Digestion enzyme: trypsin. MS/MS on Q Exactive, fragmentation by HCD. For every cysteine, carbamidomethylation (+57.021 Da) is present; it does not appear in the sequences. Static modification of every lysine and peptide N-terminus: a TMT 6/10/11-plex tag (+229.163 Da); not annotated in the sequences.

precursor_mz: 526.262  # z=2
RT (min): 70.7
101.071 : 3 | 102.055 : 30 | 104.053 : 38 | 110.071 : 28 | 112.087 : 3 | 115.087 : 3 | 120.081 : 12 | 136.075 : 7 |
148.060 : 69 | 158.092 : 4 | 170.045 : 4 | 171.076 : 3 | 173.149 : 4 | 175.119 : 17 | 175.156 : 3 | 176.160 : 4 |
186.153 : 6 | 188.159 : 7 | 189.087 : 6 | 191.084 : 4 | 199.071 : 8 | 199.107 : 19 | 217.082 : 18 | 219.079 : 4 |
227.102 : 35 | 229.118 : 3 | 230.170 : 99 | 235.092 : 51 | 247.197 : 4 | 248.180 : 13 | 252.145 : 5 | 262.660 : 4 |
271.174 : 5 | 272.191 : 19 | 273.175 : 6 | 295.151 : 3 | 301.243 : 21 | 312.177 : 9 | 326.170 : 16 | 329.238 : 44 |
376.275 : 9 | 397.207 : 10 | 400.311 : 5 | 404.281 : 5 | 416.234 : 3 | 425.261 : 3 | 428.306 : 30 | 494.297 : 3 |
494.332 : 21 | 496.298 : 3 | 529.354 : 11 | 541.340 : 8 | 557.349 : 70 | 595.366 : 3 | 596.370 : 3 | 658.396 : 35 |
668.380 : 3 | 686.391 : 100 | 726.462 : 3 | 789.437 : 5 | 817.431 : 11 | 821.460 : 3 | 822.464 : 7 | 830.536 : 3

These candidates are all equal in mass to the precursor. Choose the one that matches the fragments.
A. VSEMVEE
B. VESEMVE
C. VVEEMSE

Option: C; peptide: VVEEMSE.

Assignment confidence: 99%
Annotation: 102.055 [immonium E], 104.053 [immonium M], 148.060 [y1], 191.084 [int. MS-CO], 217.082 [y2-H2O], 219.079 [int. MS], 229.118 [int. VE], 230.170 [whole tag], 235.092 [y2], 301.243 [a1], 329.238 [b1], 400.311 [a2], 428.306 [b2], 529.354 [a3], 557.349 [b3], 658.396 [a4], 668.380 [b4-H2O], 686.391 [b4], 789.437 [a5], 817.431 [b5]